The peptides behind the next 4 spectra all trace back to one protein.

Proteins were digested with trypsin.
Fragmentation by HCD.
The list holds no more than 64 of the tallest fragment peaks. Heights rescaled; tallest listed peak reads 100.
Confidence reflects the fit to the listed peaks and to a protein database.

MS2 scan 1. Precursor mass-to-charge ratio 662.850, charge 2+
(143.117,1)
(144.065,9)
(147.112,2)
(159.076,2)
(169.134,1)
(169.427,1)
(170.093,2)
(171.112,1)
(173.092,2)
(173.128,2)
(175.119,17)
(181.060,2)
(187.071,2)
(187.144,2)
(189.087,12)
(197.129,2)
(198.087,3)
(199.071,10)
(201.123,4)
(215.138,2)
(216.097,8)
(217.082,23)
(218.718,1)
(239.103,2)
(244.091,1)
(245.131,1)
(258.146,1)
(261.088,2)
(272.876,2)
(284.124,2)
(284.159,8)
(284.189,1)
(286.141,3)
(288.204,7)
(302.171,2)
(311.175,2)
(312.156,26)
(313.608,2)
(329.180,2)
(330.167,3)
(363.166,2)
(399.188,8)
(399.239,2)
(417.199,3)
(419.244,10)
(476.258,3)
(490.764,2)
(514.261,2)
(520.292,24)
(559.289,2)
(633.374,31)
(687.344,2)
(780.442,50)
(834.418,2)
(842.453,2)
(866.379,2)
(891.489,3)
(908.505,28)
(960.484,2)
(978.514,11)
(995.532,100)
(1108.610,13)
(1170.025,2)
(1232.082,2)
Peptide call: DTISQFLTMIR, probability 99%
Interpreted peaks:
mz,ion
175.12,y1+
288.20,y2+
419.24,y3+
520.29,y4+
633.37,y5+
780.44,y6+
908.51,y7+
995.53,y8+
1108.61,y9+
217.08,b2+
330.17,b3+
417.20,b4+
978.51,y8-NH3+
199.07,b2-H2O+
312.16,b3-H2O+
399.19,b4-H2O+
189.09,a2+
302.17,a3+
173.13,int(IS-CO)
187.14,int(TI-CO)
197.13,int(TI-H2O)
198.09,int(SQ-H2O)
201.12,int(IS)
215.14,int(TI)
216.10,int(SQ)
245.13,int(MI)
329.18,int(ISQ)
363.17,int(SQF)

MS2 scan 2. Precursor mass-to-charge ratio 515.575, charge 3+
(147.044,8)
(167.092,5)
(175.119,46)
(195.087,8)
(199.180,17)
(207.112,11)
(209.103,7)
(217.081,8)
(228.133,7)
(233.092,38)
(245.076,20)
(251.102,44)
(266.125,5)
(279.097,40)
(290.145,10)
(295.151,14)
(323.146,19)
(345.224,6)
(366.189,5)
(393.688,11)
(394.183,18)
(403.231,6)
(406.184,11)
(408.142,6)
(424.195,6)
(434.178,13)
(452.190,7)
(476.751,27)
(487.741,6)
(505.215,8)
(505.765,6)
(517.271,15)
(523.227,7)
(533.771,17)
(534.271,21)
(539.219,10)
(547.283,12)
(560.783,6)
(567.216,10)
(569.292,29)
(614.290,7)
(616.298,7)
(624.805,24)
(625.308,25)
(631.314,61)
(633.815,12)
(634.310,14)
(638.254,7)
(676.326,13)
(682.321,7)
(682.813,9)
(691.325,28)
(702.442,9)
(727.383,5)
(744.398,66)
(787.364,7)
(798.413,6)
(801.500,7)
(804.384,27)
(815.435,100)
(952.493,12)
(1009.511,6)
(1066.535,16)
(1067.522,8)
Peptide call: YDEAGGHAINNIDR, probability 99%
Interpreted peaks:
mz,ion
175.12,y1+
290.15,y2+
403.23,y3+
517.27,y4+
631.31,y5+
744.40,y6+
815.44,y7+
952.49,y8+
476.75,y8++
1009.51,y9+
1066.54,y10+
533.77,y10++
569.29,y11++
633.82,y12++
691.33,y13++
279.10,b2+
408.14,b3+
614.29,y5-NH3+
798.41,y7-NH3+
560.78,y11-NH3++
624.81,y12-H2O++
682.32,y13-H2O++
682.81,y13-NH3++
251.10,a2+
167.09,int(GH-CO)
195.09,int(GH)
209.10,int(HA)
217.08,int(DE-CO)
228.13,int(IN)
245.08,int(DE)
266.13,int(GHA)
323.15,int(AGGH)
534.27,y10++ 13C
625.31,y12-H2O++ 13C
Further peaks fit a co-eluting peptide: LIQESDAVR, 2+, precursor 515.78. Ions: y3+ 345.22, y5+ 547.28, y6+ 676.33, y7+ 804.38

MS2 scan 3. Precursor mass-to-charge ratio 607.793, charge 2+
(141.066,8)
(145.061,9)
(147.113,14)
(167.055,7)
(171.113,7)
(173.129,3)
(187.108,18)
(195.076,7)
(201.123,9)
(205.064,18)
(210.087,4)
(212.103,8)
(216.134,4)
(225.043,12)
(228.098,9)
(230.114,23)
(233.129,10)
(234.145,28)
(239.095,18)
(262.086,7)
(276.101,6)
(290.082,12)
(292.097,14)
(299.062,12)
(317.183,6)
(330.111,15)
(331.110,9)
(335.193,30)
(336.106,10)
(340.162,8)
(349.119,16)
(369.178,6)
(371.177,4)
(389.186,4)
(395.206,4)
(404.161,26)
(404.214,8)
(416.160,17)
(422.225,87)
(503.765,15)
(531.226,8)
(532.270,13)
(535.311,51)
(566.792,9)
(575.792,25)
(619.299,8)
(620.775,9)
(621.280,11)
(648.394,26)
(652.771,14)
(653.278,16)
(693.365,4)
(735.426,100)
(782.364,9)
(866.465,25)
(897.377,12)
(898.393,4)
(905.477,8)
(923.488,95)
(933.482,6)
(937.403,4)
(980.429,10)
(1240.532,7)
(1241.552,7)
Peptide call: SGM[Oxidation]GMSIISTSK, probability 99%
Interpreted peaks:
mz,ion
147.11,y1+
234.15,y2+
335.19,y3+
422.23,y4+
535.31,y5+
648.39,y6+
735.43,y7+
866.47,y8+
923.49,y9+
145.06,b2+
292.10,b3+
349.12,b4+
216.13,y2-H2O+
317.18,y3-H2O+
404.21,y4-H2O+
905.48,y9-H2O+
228.10,b3-CH4SO+
331.11,b4-H2O+
416.16,b5-CH4SO+
575.79,parent-CH4SO++
173.13,int(SI-CO)
201.12,int(SI)
205.06,int(GM[Oxidation])
262.09,int(GM[Oxidation]G)
276.10,int(GMS)
336.11,int(M[Oxidation]GM)
389.19,int(GMSI)

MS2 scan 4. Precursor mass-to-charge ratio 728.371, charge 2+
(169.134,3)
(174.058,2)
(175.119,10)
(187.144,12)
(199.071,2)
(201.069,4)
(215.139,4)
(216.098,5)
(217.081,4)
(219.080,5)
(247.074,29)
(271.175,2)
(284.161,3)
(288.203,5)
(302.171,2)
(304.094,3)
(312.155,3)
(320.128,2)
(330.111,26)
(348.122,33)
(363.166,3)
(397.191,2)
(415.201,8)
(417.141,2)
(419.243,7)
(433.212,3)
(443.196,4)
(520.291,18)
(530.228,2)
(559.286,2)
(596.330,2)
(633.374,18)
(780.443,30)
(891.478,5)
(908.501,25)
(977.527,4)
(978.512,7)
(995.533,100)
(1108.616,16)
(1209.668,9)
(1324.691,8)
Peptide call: MDTISQFLTMIR, probability 99%
Interpreted peaks:
mz,ion
175.12,y1+
288.20,y2+
419.24,y3+
520.29,y4+
633.37,y5+
780.44,y6+
908.50,y7+
995.53,y8+
1108.62,y9+
1209.67,y10+
1324.69,y11+
247.07,b2+
348.12,b3+
271.18,y2-NH3+
891.48,y7-NH3+
977.53,y8-H2O+
978.51,y8-NH3+
596.33,y10-H2O++
330.11,b3-H2O+
443.20,b4-H2O+
530.23,b5-H2O+
219.08,a2+
320.13,a3+
187.14,int(TI-CO)
199.07,int(DT-H2O)
215.14,int(TI)
216.10,int(SQ)
217.08,int(DT)
284.16,int(TIS-H2O)
302.17,int(TIS)
363.17,int(SQF)

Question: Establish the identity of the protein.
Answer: Small ribosomal subunit protein uS8 (rpsH, Q6MJ26, Bdellovibrio bacteriovorus).

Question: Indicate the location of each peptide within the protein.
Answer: MDTISQFLTMIR (1-12), DTISQFLTMIR (2-12), YDEAGGHAINNIDR (63-76), SGMGMSIISTSK (96-107).

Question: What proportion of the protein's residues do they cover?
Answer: 38 of 129 amino acid residues (29%).